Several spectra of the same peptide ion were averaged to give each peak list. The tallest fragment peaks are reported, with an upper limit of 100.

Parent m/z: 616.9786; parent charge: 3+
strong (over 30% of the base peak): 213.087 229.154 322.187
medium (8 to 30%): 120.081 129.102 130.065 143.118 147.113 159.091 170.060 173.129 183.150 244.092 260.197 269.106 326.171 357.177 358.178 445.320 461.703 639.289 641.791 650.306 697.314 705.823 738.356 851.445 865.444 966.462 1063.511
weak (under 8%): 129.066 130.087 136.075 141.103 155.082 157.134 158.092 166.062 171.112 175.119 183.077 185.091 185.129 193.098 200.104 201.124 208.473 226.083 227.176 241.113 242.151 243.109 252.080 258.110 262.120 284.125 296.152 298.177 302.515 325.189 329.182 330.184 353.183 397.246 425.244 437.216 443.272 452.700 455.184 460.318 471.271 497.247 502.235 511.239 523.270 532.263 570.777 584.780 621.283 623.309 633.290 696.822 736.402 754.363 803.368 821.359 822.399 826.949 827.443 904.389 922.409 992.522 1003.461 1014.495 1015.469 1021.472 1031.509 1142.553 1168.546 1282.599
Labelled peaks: {"229.154": "y2+ +PL", "269.106": "b2+ +MH", "455.184": "b3+ +W", "821.359": "b6+ +QTH", "922.409": "b7+ +T", "461.703": "b7++", "1021.472": "b8+ +V", "511.239": "b8++", "1168.546": "b9+ +F", "584.780": "b9++", "1282.599": "b10+ +N", "641.791": "b10++", "705.823": "b11++ +Q", "754.363": "b12++ +P", "803.368": "b6-H2O+", "904.389": "b7-H2O+", "452.700": "b7-H2O++", "1003.461": "b8-H2O+", "502.235": "b8-H2O++", "633.290": "b10-NH3++", "696.822": "b11-H2O++", "697.314": "b11-NH3++", "241.113": "a2+", "120.081": "immonium F", "159.091": "immonium W"}
Potential peptides: {"MHWQTHTVFNQPIPL": 0.99}
Mods: none | Chemical formula: C86H125N23O21S | Calculated mass: 1847.9141 Da | Protein's organism: Escherichia coli

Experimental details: The sample under study is from Escherichia coli. Fragmentation was carried out by HCD.